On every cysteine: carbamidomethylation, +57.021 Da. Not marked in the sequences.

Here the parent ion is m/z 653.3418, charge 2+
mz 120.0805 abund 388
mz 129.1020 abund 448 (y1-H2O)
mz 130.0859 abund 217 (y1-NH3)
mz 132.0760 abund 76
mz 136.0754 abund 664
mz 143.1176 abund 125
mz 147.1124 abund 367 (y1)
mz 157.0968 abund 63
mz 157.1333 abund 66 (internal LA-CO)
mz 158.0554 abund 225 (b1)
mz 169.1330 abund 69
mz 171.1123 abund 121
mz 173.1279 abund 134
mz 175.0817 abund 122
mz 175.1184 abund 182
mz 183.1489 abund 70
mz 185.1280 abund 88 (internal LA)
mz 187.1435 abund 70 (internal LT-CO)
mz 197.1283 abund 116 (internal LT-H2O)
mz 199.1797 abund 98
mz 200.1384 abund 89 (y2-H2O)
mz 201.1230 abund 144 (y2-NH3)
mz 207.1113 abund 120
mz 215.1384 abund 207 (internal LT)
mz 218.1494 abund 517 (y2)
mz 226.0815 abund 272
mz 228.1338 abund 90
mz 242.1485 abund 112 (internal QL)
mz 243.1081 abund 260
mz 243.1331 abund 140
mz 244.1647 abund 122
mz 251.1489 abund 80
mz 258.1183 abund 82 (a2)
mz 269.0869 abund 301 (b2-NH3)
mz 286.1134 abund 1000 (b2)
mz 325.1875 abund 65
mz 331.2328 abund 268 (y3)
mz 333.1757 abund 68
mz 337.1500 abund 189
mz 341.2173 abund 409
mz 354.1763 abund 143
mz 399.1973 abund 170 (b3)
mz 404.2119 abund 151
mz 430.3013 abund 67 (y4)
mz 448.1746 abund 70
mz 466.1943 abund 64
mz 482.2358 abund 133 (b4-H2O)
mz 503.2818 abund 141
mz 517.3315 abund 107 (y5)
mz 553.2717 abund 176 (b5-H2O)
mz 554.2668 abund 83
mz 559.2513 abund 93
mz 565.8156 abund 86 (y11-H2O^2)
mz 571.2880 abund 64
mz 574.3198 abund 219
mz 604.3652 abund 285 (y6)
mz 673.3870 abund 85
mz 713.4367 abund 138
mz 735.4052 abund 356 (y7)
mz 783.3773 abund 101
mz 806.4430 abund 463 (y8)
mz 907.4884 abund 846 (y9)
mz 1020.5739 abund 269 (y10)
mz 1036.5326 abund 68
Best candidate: (+43.01)-NQLTAMSSVLAK [99%]
Molecular formula: C54H96N16O19S
Calculated monoisotopic mass: 1304.6758 Da
From protein: Eukaryotic translation initiation factor 3 subunit A (EIF3A, Q14152)
Protein positions: 521-532
Residues the ladder does not order: none

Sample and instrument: The sample is from Homo sapiens. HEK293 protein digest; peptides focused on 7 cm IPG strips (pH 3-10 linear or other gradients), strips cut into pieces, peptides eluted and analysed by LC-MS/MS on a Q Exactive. Experimental condition: run type: fraction series; strain: HEK293; material: cells; dose: 1 mg peptide; fraction: 04. The enzyme used for digestion was trypsin. MS/MS fragmentation: HCD.